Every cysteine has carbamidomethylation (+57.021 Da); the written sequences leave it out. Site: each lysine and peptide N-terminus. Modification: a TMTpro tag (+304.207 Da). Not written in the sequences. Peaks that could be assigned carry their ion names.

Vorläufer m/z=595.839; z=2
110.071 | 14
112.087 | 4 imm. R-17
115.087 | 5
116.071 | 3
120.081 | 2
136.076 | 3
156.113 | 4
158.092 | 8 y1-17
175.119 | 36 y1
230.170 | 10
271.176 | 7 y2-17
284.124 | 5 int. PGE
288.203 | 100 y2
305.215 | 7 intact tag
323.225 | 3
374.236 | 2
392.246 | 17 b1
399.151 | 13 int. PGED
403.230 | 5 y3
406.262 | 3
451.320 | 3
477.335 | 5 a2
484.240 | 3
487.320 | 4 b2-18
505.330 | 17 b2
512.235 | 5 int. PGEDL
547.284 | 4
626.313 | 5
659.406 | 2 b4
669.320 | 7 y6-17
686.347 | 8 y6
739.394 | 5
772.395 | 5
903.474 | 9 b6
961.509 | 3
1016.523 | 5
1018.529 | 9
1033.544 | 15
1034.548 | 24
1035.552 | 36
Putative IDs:
1) SLPGEDLR	99%
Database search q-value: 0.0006 | From protein: Peroxisome biogenesis factor 10 (PEX10, O60683) | Species: Homo sapiens | Observed mass: 1189.663 Da

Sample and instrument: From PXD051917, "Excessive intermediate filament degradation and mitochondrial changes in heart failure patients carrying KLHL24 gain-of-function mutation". The sample originates from Homo sapiens. The sample was digested using trypsin. Measured on Orbitrap Exploris 480 (HCD).